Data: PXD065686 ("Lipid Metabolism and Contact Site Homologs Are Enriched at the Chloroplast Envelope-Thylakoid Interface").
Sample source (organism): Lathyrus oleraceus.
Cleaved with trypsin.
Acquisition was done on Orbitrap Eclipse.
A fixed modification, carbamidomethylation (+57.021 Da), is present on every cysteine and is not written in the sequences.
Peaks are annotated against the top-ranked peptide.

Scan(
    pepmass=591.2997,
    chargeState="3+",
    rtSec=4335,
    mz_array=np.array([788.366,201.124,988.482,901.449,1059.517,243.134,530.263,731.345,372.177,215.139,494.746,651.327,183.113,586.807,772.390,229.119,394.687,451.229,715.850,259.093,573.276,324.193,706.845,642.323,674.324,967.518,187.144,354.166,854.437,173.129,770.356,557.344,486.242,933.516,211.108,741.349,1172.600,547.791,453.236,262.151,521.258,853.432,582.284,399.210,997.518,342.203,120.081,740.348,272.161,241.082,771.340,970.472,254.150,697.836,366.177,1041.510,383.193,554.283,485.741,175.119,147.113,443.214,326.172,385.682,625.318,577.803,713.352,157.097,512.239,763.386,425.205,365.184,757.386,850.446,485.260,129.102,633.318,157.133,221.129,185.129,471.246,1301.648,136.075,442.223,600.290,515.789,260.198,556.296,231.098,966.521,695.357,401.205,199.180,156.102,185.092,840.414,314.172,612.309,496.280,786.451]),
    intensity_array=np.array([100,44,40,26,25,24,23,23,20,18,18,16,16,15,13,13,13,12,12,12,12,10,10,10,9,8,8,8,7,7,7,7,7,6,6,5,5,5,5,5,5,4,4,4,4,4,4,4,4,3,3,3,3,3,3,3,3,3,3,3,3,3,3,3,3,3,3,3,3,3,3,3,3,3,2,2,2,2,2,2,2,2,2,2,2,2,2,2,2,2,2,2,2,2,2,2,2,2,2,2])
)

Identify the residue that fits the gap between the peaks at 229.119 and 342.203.
Gap of 113.084 observed, consistent with residue mass 113.084 for leucine or isoleucine (L/I).

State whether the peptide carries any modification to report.
No modification to report.

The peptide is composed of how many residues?
Its length is 17 residues.

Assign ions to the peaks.
175.119 (y1); 262.151 (y2); 399.210 (y3); 486.242 (y4); 573.276 (y5); 674.324 (y6); 731.345 (y7); 366.177 (y7++); 788.366 (y8); 394.687 (y8++); 901.449 (y9); 451.229 (y9++); 988.482 (y10); 494.746 (y10++); 1059.517 (y11); 530.263 (y11++); 1172.600 (y12); 586.807 (y12++); 1301.648 (y13); 651.327 (y13++); 715.850 (y14++); 772.390 (y15++); 229.119 (b2); 342.203 (b3); 471.246 (b4); 600.290 (b5); 770.356 (y8-H2O); 771.340 (y8-NH3); 385.682 (y8-H2O++); 442.223 (y9-H2O++); 970.472 (y10-H2O); 485.741 (y10-H2O++); 1041.510 (y11-H2O); 521.258 (y11-H2O++); 577.803 (y12-H2O++); 642.323 (y13-H2O++); 706.845 (y14-H2O++); 763.386 (y15-H2O++); 211.108 (b2-H2O); 324.193 (b3-H2O); 453.236 (b4-H2O); 582.284 (b5-H2O); 695.357 (b6-H2O); 853.432 (b8-H2O); 966.521 (b9-H2O); 201.124 (a2); 157.133 (int. LA-CO); 185.129 (int. LA); 215.139 (int. LE-CO); 231.098 (int. EE-CO); 241.082 (int. EE-H2O); 243.134 (int. LE); 254.150 (int. LAS-H2O); 259.093 (int. EE); 272.161 (int. LAS); 314.172 (int. ELA); 354.166 (int. LEE-H2O); 372.177 (int. LEE); 401.205 (int. ELAS); 443.214 (int. EELA); 485.260 (int. LEEL)

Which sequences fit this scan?
EVLEELASLGGTSSHSR
Certainty: 99%

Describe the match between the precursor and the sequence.
Theoretical m/z = 591.2989, thus error = +1.4 ppm.

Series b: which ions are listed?
b2, b3, b4 and b5.

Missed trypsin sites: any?
Missed cleavages: none.